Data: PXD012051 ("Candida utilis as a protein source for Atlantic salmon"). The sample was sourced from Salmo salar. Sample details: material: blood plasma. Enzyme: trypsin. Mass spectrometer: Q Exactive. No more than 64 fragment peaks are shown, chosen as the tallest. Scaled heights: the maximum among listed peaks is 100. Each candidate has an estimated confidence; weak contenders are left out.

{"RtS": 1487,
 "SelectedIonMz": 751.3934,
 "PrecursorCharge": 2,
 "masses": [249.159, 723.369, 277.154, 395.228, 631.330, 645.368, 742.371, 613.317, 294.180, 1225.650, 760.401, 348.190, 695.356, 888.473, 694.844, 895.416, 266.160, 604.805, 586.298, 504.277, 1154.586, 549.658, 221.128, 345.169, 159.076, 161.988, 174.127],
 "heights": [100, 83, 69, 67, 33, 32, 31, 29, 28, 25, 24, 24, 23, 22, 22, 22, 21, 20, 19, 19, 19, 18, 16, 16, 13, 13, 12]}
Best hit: LYAEHKDHITFK, probability 0.99
Chemical formula: C70H104N18O19
Theoretical neutral mass: 1500.7725 Da
Mass error: -0.2 ppm
Protein: Complement factor H (cfhl5, A0ABM3CBB4)
Protein positions: 375-386
Organism: Salmo salar
Residues whose order the peaks leave open: E4-K6, H8-I9, F11-K12
Peak assignments: a2 = 249.16 | internal-HK = 266.16 | b2 = 277.15 | y2 = 294.18 | b3 = 348.19 | y3 = 395.23 | y8-H2O 2+ = 504.28 | b10 2+ = 604.81 | y10 2+ = 613.32 | y5 = 645.37 | y11 2+ = 694.84 | y6 = 760.40 | y9 = 1154.59